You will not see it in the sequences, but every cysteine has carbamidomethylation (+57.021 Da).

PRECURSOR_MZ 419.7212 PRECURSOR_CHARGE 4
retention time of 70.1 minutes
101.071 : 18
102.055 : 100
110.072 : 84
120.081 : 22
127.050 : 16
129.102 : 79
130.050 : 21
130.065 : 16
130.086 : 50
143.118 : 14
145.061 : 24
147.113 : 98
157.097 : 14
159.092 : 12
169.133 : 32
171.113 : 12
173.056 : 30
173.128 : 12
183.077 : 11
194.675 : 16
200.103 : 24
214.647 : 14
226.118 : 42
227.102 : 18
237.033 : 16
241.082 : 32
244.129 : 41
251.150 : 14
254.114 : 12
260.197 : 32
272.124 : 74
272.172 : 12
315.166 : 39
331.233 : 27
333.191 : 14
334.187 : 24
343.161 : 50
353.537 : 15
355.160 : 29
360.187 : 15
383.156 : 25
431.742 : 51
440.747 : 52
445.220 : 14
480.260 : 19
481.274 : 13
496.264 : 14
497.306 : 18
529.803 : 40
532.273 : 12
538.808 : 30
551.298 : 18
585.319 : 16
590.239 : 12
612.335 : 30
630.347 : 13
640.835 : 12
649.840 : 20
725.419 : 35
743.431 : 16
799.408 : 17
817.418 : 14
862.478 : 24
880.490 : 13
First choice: N(deam)GVAQEPVHLDSPAIK
Conf.: 99%
Chemical formula: C73H118N20O25 | Calculated monoisotopic mass: 1674.8577 Da | Precursor mass error: -1.2 ppm | Explained intensity: 72% | Taxon: Homo sapiens | Neutral mass: 1674.856 Da
Annotated peaks:
- y1 +K, 147.11
- y2 +I, 260.20
- y3 +A, 331.23
- y4++ +P, 214.65
- y6 +DS, 630.35
- y7 +L, 743.43
- y8 +H, 880.49
- y8++, 440.75
- y10++ +PV, 538.81
- b2 +N(deam)G, 173.06
- b3 +V, 272.12
- b4 +A, 343.16
- y1-H2O, 129.10
- y1-NH3, 130.09
- y5-H2O, 497.31
- y6-H2O, 612.34
- y7-H2O, 725.42
- y8-H2O, 862.48
- y8-H2O++, 431.74
- y9-H2O++, 481.27
- y10-H2O++, 529.80
- b3-H2O, 254.11
- a2, 145.06
- a3, 244.13
- a4, 315.17
- VA-CO internal, 143.12
- GV internal, 157.10
- VA internal, 171.11
- AQ internal, 200.10
- EP internal, 227.10
- HL internal, 251.15
- PVH internal, 334.19
- QEP internal, 355.16
- imm(Q), 101.07
- imm(E), 102.06
- imm(H), 110.07

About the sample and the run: Taxon: Homo sapiens. Sample details: extract: depleted plasma, basic reversed-phase peptide fraction; fraction: 4. For digestion, trypsin was used. Fragmentation type: HCD.